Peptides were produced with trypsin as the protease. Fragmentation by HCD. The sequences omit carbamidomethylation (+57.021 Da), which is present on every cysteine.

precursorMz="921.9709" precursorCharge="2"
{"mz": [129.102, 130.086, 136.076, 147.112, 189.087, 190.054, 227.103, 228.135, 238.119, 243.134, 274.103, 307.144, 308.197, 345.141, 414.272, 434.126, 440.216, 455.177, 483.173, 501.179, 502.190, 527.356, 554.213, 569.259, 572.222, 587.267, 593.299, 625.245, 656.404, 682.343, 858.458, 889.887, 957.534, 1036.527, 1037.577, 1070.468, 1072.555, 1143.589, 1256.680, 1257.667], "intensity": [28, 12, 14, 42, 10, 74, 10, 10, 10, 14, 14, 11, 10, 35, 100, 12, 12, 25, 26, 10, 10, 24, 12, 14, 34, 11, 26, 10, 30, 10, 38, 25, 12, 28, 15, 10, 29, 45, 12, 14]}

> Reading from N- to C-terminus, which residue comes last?
Lysine, symbol K.

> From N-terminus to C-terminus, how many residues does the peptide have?
18 residues long.

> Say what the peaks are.
147.112: y1, 414.272: y4, 527.356: y5, 656.404: y6, 858.458: y8, 957.534: y9, 1072.555: y10, 1143.589: y11, 1256.680: y12, 274.103: b3, 345.141: b4, 587.267: b6, 129.102: y1-H2O, 130.086: y1-NH3, 440.216: b5-H2O, 569.259: b6-H2O, 682.343: b7-H2O, 189.087: a2, 243.134: internal LE

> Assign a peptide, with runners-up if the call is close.
SEGALELADVSN(deam)ELPGLK
Estimated probability: 99%

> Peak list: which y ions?
y1, y4, y5, y6, y8, y9, y10, y11 and y12.

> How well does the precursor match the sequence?
Theory gives m/z 921.9702; the error is then +0.8 ppm.

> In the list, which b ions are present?
b3, b4 and b6.